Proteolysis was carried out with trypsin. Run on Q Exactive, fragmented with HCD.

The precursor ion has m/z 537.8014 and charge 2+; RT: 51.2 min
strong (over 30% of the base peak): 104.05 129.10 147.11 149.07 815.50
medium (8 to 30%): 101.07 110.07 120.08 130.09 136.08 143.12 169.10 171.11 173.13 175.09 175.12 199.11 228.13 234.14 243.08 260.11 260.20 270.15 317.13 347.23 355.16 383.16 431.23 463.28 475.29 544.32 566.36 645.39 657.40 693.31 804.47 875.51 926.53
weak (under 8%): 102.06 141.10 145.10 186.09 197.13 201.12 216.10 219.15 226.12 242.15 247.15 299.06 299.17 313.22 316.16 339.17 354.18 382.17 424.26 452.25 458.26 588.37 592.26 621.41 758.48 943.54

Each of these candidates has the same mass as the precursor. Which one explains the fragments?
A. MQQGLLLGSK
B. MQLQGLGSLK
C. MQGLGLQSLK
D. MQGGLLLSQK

Answer: C, MQGLGLQSLK. Per candidate, the matched b and y ions number 5 for A, 6 for B, 10 for C and 8 for D.

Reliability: near certain, 99%
Peak identities: 101.07 imm. Q; 104.05 imm. M; 129.10 y1-H2O+; 130.09 y1-NH3+; 143.12 internal-GL-CO; 147.11 y1+; 171.11 internal-GL; 173.13 internal-SL-CO; 186.09 internal-QG; 201.12 internal-SL; 216.10 internal-QS; 228.13 internal-GLG; 242.15 internal-LQ; 243.08 b2-NH3+; 260.11 b2+; 260.20 y2+; 299.17 internal-QGL; 317.13 b3+; 347.23 y3+; 458.26 y4-NH3+; 463.28 y9-H2O++; 475.29 y4+; 588.37 y5+; 645.39 y6+; 758.48 y7+; 815.50 y8+; 926.53 y9-NH3+